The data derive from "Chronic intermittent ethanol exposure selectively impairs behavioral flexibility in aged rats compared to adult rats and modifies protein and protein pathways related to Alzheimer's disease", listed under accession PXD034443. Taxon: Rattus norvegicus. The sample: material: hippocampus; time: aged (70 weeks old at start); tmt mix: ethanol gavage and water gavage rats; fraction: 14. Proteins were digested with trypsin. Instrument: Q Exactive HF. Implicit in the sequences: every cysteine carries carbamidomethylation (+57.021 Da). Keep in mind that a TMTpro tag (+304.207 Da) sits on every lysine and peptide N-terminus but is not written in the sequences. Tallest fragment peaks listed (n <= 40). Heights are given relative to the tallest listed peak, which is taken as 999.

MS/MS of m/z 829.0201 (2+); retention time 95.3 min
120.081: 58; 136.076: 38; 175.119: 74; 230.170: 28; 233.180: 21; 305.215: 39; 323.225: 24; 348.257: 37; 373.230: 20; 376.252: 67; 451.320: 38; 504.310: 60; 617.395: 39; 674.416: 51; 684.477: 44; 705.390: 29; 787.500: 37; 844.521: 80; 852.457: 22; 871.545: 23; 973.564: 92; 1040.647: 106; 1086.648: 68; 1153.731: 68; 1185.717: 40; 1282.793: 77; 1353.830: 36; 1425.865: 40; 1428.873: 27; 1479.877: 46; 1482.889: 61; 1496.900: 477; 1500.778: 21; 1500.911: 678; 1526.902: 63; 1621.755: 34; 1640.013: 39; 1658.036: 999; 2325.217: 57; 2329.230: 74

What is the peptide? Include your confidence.
1) AQLGLGEIVLAIR, 99%

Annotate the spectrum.
y1 175.119
y6 684.477
y10 1040.647
y11 1153.731
b1 376.252
b2 504.310
b3 617.395
b4 674.416
b5 787.500
b6 844.521
b7 973.564
b8 1086.648
b9 1185.717
a1 348.257
intact tag 305.215